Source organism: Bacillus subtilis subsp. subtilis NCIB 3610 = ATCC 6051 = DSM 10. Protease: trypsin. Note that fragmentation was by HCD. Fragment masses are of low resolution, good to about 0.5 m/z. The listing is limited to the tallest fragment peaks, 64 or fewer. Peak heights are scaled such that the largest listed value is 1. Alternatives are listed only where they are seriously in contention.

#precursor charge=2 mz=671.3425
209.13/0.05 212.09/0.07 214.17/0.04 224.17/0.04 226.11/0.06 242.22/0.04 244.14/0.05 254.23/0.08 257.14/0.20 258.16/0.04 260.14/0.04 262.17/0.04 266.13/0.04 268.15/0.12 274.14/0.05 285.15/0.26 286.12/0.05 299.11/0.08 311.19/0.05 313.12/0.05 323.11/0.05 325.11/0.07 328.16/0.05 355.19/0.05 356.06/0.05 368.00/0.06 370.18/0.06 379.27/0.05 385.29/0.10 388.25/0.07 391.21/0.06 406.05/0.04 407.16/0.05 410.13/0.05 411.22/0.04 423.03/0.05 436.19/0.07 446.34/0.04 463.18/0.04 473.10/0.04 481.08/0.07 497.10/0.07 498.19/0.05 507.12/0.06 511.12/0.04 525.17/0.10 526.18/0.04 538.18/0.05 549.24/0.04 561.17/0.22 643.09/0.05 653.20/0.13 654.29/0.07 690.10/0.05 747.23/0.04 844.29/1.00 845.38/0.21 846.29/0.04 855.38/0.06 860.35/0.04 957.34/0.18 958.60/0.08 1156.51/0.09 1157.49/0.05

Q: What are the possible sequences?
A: {"GQAQLPADAVSER": "99%"}

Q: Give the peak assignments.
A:
ion	m/z
y3 +SER	391.21
y5 +AV	561.17
y7 +AD	747.23
y8 +P	844.29
y9 +L	957.34
y11 +AQ	1156.51
b3 +GQA	257.14
b4 +Q	385.29
y4-17	473.10
b4-17	368.00
b5-17	481.08
y8 M+1	845.38
y11 M+1	1157.49

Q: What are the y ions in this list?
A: y3, y5, y7, y8, y9 and y11.

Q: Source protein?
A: Putative membrane protein YdgH (ydgH, P96706), residues 37 to 49.

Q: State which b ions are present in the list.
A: b3 and b4.